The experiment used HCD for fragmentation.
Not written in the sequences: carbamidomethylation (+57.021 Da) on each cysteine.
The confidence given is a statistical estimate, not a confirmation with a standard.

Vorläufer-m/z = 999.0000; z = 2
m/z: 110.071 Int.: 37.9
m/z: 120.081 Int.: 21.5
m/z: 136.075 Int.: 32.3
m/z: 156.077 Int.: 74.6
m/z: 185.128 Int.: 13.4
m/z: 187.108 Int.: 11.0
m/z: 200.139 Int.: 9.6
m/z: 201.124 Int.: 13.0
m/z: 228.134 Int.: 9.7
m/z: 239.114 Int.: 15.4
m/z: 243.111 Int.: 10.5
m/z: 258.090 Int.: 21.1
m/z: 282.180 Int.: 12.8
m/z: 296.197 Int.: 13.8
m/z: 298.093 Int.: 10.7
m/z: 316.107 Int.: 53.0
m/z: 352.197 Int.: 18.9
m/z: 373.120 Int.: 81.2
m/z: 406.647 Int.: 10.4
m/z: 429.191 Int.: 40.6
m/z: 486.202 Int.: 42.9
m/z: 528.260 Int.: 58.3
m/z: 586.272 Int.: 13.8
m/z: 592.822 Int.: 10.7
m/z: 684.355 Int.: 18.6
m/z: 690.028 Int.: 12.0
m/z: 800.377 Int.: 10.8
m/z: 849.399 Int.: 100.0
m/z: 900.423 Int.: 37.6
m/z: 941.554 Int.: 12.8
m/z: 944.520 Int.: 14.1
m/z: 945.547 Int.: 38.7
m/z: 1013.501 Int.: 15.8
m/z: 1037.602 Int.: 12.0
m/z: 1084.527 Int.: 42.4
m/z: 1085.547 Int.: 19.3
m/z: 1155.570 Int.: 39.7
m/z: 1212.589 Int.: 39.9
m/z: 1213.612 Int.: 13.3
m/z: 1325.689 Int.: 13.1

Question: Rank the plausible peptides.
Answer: VSLPCDLGAALTDGVVLCH
Reliability: 99%

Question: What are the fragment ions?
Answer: 110.071 = immonium H, 156.077 = y1, 185.128 = int AL, 187.108 = b2, 201.124 = int SL, 258.090 = int PC, 282.180 = b3-H2O, 316.107 = y2, 373.120 = int PCD, 429.191 = y3, 486.202 = int LPCD, 528.260 = y4, 684.355 = y6, 849.399 = y16++, 900.423 = y8, 1013.501 = y9, 1155.570 = y11, 1325.689 = y13

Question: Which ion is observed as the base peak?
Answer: The peak at m/z 849.399 comes from y16++, that is, the last 16 residues (PCDLGAALTDGVVLCH), charge 2+.

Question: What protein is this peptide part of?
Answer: DISP complex protein LRCH3 (LRCH3, Q96II8), residues 672 to 690.

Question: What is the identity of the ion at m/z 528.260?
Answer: m/z 528.260 is due to y4, that is, the last 4 residues (VLCH), charge 1+.

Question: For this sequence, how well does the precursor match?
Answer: Calculated m/z: 998.9952; error: +4.8 ppm.